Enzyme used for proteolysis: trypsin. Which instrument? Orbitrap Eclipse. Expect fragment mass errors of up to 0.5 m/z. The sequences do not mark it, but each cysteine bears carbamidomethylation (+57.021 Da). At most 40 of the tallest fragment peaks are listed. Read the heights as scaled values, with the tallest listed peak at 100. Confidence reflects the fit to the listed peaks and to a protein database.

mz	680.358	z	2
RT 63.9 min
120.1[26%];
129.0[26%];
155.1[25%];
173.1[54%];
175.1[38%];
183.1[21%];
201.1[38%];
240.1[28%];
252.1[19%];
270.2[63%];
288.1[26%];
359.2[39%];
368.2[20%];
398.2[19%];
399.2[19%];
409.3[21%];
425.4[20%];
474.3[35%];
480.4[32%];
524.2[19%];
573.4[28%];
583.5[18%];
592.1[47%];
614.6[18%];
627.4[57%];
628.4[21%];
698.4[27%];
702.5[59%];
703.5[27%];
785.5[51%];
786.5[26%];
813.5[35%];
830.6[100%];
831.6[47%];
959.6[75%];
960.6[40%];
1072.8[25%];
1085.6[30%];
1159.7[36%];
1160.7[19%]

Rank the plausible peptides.
LSSLEQEVDAIR (prob. 0.99)

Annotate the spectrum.
y7 = 830.6, y8 = 959.6, b3-H2O or y2-H2O = 270.2, y6 = 702.5, a2 = 173.1, y7 13C = 831.6, y8 13C = 960.6, y3 = 359.2, y1 = 175.1, b2 = 201.1, y10 = 1159.7, y7-NH3 = 813.5, y4 = 474.3, y8(2+) = 480.4, y5 = 573.4, y6 13C = 703.5, b3 or y2 = 288.1, y9 = 1072.8, b2-H2O = 183.1, y10 13C = 1160.7

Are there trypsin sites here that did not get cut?
There are none.